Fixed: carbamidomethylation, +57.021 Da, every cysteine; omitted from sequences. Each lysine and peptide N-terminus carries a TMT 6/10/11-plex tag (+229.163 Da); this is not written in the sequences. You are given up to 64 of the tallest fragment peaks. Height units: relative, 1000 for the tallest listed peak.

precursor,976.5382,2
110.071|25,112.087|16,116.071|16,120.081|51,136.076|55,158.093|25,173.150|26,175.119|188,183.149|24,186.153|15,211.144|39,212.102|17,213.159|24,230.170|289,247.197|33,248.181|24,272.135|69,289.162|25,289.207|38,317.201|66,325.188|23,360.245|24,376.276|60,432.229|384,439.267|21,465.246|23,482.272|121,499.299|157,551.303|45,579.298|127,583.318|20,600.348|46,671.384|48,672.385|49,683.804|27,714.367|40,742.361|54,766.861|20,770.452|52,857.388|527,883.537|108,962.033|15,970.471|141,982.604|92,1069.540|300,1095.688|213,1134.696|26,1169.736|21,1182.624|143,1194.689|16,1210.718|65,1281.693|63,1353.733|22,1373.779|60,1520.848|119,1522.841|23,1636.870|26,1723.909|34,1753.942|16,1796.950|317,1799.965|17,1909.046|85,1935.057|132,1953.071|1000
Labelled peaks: 175.119 -> y1 +R, 289.162 -> y2 +N, 499.299 -> y4 +PL, 600.348 -> y5 +T, 671.384 -> y6 +A, 770.452 -> y7 +V, 883.537 -> y8 +L, 982.604 -> y9 +V, 1095.688 -> y10 +I, 1210.718 -> y11 +D, 1373.779 -> y12 +Y, 1520.848 -> y13 +F, 317.201 -> b1 +S, 432.229 -> b2 +D, 579.298 -> b3 +F, 742.361 -> b4 +Y, 857.388 -> b5 +D, 970.471 -> b6 +I, 1069.540 -> b7 +V, 1182.624 -> b8 +L, 1281.693 -> b9 +V, 158.093 -> y1-NH3, 272.135 -> y2-NH3, 482.272 -> y4-NH3, 583.318 -> y5-NH3, 289.207 -> a1, 551.303 -> a3, 714.367 -> a4, 183.149 -> internal-PL-CO, 211.144 -> internal-PL, 213.159 -> internal-IV, 325.188 -> internal-PLN, 112.087 -> imm. R-NH3, 120.081 -> imm. F, 136.076 -> imm. Y, 230.170 -> cleaved tag
First choice: SDFYDIVLVATPLNR (prob. 0.99)
Mods: only the fixed ones; Formula: C87[13C]4H143N20[15N]O26; Monoisotopic mass: 1951.0618 Da; From protein: Prenylcysteine oxidase 1 (PCYOX1, Q9UHG3); Observed mass: 1951.062 Da; Stretches of unproven order: P12-L13

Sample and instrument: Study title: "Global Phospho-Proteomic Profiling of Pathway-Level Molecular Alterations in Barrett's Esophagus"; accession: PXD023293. The biological source of the sample is Homo sapiens. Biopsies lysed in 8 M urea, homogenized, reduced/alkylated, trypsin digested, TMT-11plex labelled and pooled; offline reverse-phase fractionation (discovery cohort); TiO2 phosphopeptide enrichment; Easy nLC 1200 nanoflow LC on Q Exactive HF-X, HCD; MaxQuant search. Proteins were cut into peptides with trypsin. Run on Q Exactive HF-X. Fragment peaks have been charge-reduced to 1+ wherever their charge could be determined.